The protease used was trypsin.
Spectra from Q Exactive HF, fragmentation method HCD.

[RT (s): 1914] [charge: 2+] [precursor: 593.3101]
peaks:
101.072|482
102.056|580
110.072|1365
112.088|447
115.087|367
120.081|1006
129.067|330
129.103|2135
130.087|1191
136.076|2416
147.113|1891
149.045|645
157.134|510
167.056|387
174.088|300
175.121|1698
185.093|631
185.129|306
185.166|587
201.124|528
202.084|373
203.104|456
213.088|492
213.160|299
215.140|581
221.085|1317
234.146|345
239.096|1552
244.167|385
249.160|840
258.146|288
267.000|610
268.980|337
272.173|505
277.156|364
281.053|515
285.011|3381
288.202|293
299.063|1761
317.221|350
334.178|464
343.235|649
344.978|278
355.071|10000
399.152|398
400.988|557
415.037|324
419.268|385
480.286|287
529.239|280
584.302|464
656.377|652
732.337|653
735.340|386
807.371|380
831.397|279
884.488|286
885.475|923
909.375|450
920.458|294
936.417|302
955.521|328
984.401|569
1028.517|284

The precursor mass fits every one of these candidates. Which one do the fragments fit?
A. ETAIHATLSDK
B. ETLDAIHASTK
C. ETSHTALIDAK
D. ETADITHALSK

Choose D, ETADITHALSK. Matching the b and y ions to the spectrum gives 3 for A, 3 for B, 2 for C and 5 for D.

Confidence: 99%
Labelled peaks: 102.06 = a1, 110.07 = imm(H), 129.10 = y1-H2O, 130.09 = y1-NH3, 147.11 = y1, 203.10 = a2, 213.09 = b2-H2O, 234.15 = y2, 399.15 = b4-H2O, 584.30 = precursor-H2O(2+), 656.38 = y6, 884.49 = y8, 955.52 = y9